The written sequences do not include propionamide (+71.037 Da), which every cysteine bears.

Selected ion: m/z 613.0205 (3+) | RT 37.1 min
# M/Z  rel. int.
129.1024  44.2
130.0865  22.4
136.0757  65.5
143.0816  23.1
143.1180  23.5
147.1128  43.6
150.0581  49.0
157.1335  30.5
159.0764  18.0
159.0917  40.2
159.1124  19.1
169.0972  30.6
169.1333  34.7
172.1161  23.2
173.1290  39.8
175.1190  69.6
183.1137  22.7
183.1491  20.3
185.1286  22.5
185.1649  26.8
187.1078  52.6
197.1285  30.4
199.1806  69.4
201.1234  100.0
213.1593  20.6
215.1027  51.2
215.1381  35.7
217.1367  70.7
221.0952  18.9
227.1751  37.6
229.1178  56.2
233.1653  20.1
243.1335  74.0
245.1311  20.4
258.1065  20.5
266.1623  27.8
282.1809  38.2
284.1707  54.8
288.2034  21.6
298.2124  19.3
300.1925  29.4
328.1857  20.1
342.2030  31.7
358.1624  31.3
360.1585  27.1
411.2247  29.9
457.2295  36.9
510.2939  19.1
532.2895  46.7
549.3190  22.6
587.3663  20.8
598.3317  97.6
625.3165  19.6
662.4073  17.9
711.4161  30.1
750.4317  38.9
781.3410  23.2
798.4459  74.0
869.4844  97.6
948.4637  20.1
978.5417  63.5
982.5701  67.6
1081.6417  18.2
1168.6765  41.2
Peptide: VDIEVLSVLASLGASVHK (very strong)
PTMs: none
Theoretical neutral mass: 1836.0357 Da
Precursor error: +2.2 ppm
Matched intensity: 36%
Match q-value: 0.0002
Source protein: Adenylosuccinate lyase (ADSL, P30566)
Residues: 247-264
Species: Homo sapiens
Residues whose order the peaks leave open: V1-D2, V5-L6, G13-V16
Peak labels: 129.1024 [y1-H2O] | 130.0865 [y1-NH3] | 147.1128 [y1] | 187.1078 [a2] | 215.1027 [b2] | 266.1623 [y2-H2O] | 284.1707 [y2] | 300.1925 [a3] | 328.1857 [b3] | 342.2030 [IEV internal] | 358.1624 [DIE internal] | 457.2295 [b4] | 598.3317 [y6] | 711.4161 [y7] | 798.4459 [y8] | 869.4844 [y9] | 982.5701 [y10] | 1081.6417 [y11] | 1168.6765 [y12]

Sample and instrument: The sample was sourced from Homo sapiens. Sample conditions: material: cerebral thrombus; clinical group: acute ischemic stroke with large vessel occlusion; treatment: mechanical thrombectomy; extract: gel portion 130-40 kDa, in-gel tryptic digest. The digesting enzyme was trypsin. Instrument: Q Exactive, HCD.